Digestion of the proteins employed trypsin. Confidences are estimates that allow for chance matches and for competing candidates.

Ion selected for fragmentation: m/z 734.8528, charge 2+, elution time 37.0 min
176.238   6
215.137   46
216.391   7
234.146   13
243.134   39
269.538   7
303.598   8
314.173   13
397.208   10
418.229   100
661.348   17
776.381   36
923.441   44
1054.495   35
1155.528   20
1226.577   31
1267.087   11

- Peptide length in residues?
  14 amino acid residues.

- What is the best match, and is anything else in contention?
  #1 IEATMFDGSVPSSK (confidence 99%)

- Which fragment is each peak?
  * 418.23 = y4+
* 215.14 = a2+
* 923.44 = y9+
* 243.13 = b2+
* 776.38 = y8+
* 1054.50 = y10+
* 1226.58 = y12+
* 1155.53 = y11+
* 661.35 = y7+
* 314.17 = b3+
* 234.15 = y2+
* 397.21 = b4-H2O+

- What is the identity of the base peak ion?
  Ion y4+ is the peak at m/z 418.229: the last 4 residues (PSSK), charge 1+.

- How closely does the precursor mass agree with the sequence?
  The deviation from the calculated m/z of 734.8530 is -0.3 ppm.

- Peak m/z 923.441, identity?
  Peak m/z 923.441 -> y9+: the last 9 residues (FDGSVPSSK), charge 1+.

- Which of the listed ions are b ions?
  b2 and b3.